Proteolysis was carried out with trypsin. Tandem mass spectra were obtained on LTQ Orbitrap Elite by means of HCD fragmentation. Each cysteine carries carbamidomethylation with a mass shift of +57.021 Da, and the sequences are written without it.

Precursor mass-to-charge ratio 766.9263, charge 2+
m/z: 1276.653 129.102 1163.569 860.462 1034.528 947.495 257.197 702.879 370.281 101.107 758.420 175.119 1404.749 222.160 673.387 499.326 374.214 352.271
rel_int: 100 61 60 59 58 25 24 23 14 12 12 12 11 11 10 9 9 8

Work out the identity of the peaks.
175.119 (y1 +R); 374.214 (y3 +QA); 860.462 (y7); 947.495 (y8 +S); 1034.528 (y9 +S); 1163.569 (y10 +E); 1276.653 (y11 +L); 1404.749 (y12 +K); 702.879 (y12++); 257.197 (b2 +KK); 370.281 (b3 +L); 499.326 (b4 +E); 673.387 (b6 +SS); 352.271 (b3-H2O); 101.107 (a1); 758.420 (precursor-NH3++)

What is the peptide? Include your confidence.
KKLESSPFIEQAR (prob. 0.99)